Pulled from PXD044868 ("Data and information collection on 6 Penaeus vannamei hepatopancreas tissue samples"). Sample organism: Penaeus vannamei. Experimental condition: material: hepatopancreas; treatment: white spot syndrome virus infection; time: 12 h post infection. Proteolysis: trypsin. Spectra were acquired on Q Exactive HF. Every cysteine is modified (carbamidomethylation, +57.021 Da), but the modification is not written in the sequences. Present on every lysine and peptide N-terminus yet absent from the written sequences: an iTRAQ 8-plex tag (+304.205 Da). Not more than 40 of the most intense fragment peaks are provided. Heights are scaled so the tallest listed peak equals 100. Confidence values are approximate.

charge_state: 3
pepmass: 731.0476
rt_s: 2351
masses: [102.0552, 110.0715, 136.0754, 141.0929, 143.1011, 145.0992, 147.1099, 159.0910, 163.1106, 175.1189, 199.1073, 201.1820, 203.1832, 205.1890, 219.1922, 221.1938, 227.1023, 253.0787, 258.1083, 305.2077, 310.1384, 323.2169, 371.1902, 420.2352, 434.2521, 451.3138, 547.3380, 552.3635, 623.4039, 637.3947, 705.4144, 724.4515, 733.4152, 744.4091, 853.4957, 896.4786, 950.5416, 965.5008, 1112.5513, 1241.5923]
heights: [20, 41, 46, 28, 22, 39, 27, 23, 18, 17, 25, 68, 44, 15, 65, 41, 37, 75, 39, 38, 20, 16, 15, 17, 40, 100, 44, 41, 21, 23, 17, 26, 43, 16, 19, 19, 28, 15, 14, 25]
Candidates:
- ELWYSEEPETATK - 0.99
Mods: only the fixed ones; Elemental formula: C85[13C]14H151N21[15N]2O32; Monoisotopic mass: 2190.1306 Da; Precursor mass error: -4.4 ppm; Intensity explained: 47%; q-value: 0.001; Order not fixed by the main ion series: S5-E6
Annotated peaks: y1 at 451.3138; immonium Y at 136.0754; b2 at 547.3380; b3 at 733.4152; y2 at 552.3635; b1 at 434.2521; internal EP at 227.1023; y6 at 950.5416; y4 at 724.4515; b7 at 1241.5923; internal EP-CO at 199.1073; immonium W at 159.0910; y3 at 623.4039; immonium E at 102.0552; b4 at 896.4786; y5 at 853.4957; a3 at 705.4144; b5-H2O at 965.5008; b6 at 1112.5513